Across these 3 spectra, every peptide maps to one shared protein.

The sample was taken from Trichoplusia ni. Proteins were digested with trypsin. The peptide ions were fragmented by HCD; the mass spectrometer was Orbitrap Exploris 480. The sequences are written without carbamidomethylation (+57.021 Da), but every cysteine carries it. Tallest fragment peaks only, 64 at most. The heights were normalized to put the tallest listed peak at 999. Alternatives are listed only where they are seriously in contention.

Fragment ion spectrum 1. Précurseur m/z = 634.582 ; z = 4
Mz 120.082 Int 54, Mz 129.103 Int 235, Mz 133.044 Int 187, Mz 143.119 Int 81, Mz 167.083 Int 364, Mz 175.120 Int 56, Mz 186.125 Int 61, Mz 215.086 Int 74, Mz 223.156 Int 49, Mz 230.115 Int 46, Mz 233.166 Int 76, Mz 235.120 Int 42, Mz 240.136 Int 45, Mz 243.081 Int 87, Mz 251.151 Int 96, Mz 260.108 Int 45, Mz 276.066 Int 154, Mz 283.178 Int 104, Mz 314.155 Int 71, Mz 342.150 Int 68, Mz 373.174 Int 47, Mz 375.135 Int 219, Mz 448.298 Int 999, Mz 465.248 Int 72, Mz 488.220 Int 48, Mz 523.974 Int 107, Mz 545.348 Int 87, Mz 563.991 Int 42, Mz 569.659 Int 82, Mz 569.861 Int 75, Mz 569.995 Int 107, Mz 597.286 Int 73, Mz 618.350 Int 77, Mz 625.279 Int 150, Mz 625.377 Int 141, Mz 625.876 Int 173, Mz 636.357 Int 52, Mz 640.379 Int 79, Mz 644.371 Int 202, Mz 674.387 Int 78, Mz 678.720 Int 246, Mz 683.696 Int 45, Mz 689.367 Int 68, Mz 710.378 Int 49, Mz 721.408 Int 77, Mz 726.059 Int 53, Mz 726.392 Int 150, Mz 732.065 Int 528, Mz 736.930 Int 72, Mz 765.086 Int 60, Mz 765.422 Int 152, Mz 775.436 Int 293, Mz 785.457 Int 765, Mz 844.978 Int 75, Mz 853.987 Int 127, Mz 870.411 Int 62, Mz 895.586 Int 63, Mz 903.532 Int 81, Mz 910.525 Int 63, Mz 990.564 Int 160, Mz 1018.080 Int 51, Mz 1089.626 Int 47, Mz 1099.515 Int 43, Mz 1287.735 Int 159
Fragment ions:
| m/z | ion |
|---|---|
| 545.348 | y4 |
| 674.387 | y5 +E |
| 775.436 | y6 +T |
| 903.532 | y7 +K |
| 990.564 | y8 +S |
| 1089.626 | y9 +V |
| 1287.735 | y11 +PT |
| 644.371 | y11(2+) |
| 736.930 | y13(2+) +GK |
| 785.457 | y14(2+) +P |
| 523.974 | y14(3+) |
| 853.987 | y15(2+) +H |
| 569.659 | y15(3+) |
| 910.525 | y16(2+) +L |
| 640.379 | y17(3+) +V |
| 678.720 | y18(3+) +D |
| 732.065 | y19(3+) +C |
| 765.086 | y20(3+) +V |
| 243.081 | b2 +[Gln->pyro-Glu]-QM |
| 342.150 | b3 +V |
| 129.103 | y1-H2O |
| 844.978 | y15-H2O(2+) |
| 215.086 | a2 |
| 314.155 | a3 |
| 186.125 | internal GK |
| 223.156 | internal LH-CO |
| 235.120 | internal HP |
| 251.151 | internal LH |
| 260.108 | internal VC |
| 276.066 | internal CD |
| 283.178 | internal PGK |
| 375.135 | internal VCD |
| 465.248 | internal DVLH |
| 488.220 | internal CDVL |
| 133.044 | immonium C(cam) |
| 569.995 | y15(3+) M+1 |
| 765.422 | y20(3+) M+1 |
Hits:
- [Gln->pyro-Glu]-QMVCDVLHPGKPTVSKTEIREK (near certain, 99%)

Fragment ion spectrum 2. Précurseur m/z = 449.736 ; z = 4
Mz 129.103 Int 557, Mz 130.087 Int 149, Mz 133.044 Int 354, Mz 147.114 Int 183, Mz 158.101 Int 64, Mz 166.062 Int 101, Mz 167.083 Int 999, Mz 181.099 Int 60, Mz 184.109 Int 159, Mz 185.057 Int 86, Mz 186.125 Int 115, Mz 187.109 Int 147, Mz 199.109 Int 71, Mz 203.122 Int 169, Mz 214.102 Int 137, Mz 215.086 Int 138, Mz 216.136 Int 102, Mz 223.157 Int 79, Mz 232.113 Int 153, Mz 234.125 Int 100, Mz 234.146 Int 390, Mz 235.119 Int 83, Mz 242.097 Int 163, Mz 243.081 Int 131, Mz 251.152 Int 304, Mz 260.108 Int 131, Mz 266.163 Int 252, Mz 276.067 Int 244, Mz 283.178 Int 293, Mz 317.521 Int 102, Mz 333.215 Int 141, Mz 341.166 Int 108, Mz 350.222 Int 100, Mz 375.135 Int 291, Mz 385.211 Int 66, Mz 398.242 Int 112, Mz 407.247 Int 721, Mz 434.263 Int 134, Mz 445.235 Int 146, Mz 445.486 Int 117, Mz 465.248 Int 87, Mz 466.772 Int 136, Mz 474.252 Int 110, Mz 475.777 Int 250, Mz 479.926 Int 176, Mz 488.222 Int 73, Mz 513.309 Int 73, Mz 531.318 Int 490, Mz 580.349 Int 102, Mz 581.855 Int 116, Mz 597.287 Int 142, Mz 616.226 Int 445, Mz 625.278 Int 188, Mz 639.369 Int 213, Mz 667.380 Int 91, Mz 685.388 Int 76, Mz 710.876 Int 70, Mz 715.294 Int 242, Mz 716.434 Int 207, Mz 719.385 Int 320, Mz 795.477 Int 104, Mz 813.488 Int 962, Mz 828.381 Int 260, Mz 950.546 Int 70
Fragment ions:
| m/z | ion |
|---|---|
| 147.114 | y1 +K |
| 234.146 | y2 +S |
| 333.215 | y3 +V |
| 434.263 | y4 +T |
| 531.318 | y5 +P |
| 266.163 | y5(2+) |
| 716.434 | y7 +GK |
| 813.488 | y8 +P |
| 407.247 | y8(2+) |
| 950.546 | y9 +H |
| 475.777 | y9(2+) |
| 317.521 | y9(3+) |
| 581.855 | y11(2+) +VL |
| 639.369 | y12(2+) +D |
| 719.385 | y13(2+) +C |
| 479.926 | y13(3+) |
| 260.108 | b2 +QM |
| 129.103 | y1-H2O |
| 130.087 | y1-NH3 |
| 216.136 | y2-H2O |
| 513.309 | y5-H2O |
| 795.477 | y8-H2O |
| 398.242 | y8-H2O(2+) |
| 466.772 | y9-H2O(2+) |
| 710.876 | y13-NH3(2+) |
| 242.097 | b2-H2O |
| 243.081 | b2-NH3 |
| 341.166 | b3-H2O |
| 616.226 | b5-H2O |
| 715.294 | b6-H2O |
| 828.381 | b7-H2O |
| 232.113 | a2 |
| 445.235 | precursor-H2O(4+) |
| 445.486 | precursor-NH3(4+) |
| 181.099 | internal PT-H2O |
| 186.125 | internal GK |
| 187.109 | internal VS |
| 199.109 | internal PT |
| 223.157 | internal LH-CO |
| 235.119 | internal HP |
| 251.152 | internal LH |
| 276.067 | internal CD |
| 283.178 | internal PGK |
| 350.222 | internal VLH |
| 375.135 | internal VCD |
| 385.211 | internal PTVS |
| 465.248 | internal DVLH |
| 488.222 | internal CDVL |
| 580.349 | internal PGKPTV |
| 133.044 | immonium C(cam) |
Hits:
- QMVCDVLHPGKPTVSK (near certain, 99%)

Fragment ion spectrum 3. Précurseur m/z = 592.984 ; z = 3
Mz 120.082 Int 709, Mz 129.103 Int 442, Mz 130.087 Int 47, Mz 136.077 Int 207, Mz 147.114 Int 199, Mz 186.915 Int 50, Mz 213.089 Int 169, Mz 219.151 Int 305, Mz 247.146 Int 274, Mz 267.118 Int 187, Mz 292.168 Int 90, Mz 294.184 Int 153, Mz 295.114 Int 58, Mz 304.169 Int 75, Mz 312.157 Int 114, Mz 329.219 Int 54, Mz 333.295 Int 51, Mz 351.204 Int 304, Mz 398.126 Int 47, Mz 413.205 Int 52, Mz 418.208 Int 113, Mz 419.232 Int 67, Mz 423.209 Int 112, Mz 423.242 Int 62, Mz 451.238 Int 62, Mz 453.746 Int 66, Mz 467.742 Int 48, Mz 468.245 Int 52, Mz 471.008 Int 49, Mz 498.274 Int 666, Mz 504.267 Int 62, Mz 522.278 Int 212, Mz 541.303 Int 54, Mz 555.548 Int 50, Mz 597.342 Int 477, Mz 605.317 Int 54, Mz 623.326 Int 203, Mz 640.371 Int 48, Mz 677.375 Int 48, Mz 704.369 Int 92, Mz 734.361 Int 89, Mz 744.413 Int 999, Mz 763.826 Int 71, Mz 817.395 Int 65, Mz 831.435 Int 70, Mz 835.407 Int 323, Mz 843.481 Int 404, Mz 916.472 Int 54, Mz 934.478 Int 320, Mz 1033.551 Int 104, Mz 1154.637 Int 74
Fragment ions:
| m/z | ion |
|---|---|
| 147.114 | y1 +K |
| 294.184 | y2 +F |
| 351.204 | y3 +G |
| 498.274 | y4 +F |
| 597.342 | y5 +V |
| 744.413 | y6 +F |
| 843.481 | y7 +V |
| 1154.637 | y10 +PDV |
| 295.114 | b2 +MY |
| 423.209 | b3 +K |
| 522.278 | b4 +V |
| 623.326 | b5 +T |
| 835.407 | b7 +PD |
| 418.208 | b7(2+) |
| 934.478 | b8 +V |
| 467.742 | b8(2+) |
| 1033.551 | b9 +V |
| 129.103 | y1-H2O |
| 130.087 | y1-NH3 |
| 504.267 | b4-H2O |
| 605.317 | b5-H2O |
| 817.395 | b7-H2O |
| 916.472 | b8-H2O |
| 267.118 | a2 |
| 213.089 | internal PD |
| 219.151 | internal VF-CO |
| 247.146 | internal VF |
| 292.168 | internal YK |
| 304.169 | internal VFG |
| 312.157 | internal PDV |
| 329.219 | internal KVT |
| 413.205 | internal VTPD |
| 451.238 | internal FVFG |
| 120.082 | immonium F |
| 136.077 | immonium Y |
| 468.245 | b8(2+) M+1 |
Hits:
- MYKVTPDVVFVFGFK (near certain, 99%)

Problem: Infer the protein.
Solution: 40S ribosomal protein S24 (LOC113494829, A0A7E5VLP1).

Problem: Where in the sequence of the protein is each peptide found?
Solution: QMVCDVLHPGKPTVSK (23-38), QMVCDVLHPGKPTVSKTEIREK (23-44), MYKVTPDVVFVFGFK (48-62).

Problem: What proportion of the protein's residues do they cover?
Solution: 28% of the sequence (37 out of 132 residues).